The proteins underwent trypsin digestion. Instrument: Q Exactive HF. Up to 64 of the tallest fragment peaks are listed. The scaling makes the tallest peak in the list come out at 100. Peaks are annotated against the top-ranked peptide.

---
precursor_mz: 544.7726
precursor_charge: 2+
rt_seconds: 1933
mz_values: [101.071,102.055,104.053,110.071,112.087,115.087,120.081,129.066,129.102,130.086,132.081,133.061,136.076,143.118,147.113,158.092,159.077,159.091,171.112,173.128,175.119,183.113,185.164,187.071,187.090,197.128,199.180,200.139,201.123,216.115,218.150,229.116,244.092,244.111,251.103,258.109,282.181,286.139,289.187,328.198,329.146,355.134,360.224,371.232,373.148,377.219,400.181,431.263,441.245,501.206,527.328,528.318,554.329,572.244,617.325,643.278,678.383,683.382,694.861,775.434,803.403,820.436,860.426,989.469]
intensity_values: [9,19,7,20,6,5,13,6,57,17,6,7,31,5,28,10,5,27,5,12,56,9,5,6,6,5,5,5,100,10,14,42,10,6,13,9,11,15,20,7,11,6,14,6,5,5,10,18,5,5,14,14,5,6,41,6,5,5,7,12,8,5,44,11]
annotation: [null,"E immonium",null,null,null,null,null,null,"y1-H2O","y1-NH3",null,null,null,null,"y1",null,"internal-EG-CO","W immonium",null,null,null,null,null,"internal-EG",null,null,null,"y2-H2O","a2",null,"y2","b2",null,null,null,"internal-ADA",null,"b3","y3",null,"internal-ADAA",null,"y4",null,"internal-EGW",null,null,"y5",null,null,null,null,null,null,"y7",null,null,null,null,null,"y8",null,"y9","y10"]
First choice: VEGWADAAAAK [very strong, 99%]
Mods: none; Elemental formula: C48H73N13O16; Cleavages seen: 9 of 10; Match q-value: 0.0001; Observed mass: 1087.531 Da